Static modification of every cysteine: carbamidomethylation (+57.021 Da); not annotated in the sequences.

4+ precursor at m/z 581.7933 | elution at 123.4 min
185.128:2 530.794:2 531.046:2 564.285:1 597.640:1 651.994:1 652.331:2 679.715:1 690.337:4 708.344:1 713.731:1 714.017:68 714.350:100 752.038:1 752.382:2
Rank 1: AIADYLRSNGYEEAYSVFKK
Est. probability: 60%
Neutral mass: 2323.144 Da
Annotation: 185.13 (b2) | 597.64 (y15+++) | 651.99 (y16+++) | 652.33 (y16+++ isotope) | 690.34 (y17+++) | 714.02 (y18+++) | 714.35 (y18+++ isotope)

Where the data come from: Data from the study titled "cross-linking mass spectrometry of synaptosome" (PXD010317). The origin of the sample is Mus musculus. Experimental condition: run type: fraction series; strain: C57BL/6; material: hippocampus; extract: synaptosome fraction; treatment: DSSO cross-linking; fraction: SCX fraction 18. Digestion: trypsin. Instrument: LTQ Orbitrap Elite (fragmentation by CID).